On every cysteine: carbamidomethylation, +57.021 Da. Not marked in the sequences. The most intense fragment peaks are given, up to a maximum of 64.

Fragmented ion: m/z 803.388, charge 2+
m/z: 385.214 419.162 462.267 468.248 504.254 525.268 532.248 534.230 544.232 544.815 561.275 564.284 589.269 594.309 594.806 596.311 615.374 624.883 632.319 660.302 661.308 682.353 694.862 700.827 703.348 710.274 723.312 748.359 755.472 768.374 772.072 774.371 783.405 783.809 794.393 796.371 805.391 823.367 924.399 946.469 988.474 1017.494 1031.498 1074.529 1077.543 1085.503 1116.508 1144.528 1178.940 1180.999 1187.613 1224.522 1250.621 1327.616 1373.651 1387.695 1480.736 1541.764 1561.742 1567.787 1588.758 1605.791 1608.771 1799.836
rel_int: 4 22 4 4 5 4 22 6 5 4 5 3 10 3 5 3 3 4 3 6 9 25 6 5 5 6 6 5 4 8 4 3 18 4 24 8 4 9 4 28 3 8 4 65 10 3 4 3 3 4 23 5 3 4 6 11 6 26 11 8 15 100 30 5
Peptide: AM[Oxidation]AEIGAYTGYSTVR, probability 0.99
Modified residues: oxidation on M2
Chemical formula: C69H108N18O24S
Explained intensity: 40%
Residues the ladder does not order: A1-M2, A3-E4, G10-Y11, S12-R15
Peak annotations: 419.162 is b4, 462.267 is y4, 468.248 is b5-CH4SO, 504.254 is a5, 525.268 is b6-CH4SO, 532.248 is b5, 561.275 is a6, 589.269 is b6, 594.309 is y11++, 596.311 is b7-CH4SO, 660.302 is b7, 682.353 is y6, 783.405 is y7, 823.367 is b8, 946.469 is y8, 1074.529 is y10, 1187.613 is y11, 1387.695 is y13

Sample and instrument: Organism: Phytophthora nicotianae. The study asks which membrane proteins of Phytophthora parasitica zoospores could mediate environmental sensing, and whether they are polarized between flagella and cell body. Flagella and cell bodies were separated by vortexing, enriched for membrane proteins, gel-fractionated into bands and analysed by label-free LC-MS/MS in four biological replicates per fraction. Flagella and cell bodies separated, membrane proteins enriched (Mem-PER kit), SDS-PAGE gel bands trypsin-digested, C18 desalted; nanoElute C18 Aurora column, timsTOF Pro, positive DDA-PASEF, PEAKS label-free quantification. Conditions of this sample: material: zoospore flagella membrane fraction; time: zoospore stage; medium: V8 liquid medium, then 2% water agar for 7 days, zoospores released in water; extract: membrane-enriched (Mem-PER), SDS-PAGE gel band in-gel tryptic digest. enzyme=trypsin. Instrument of acquisition: timsTOF Pro.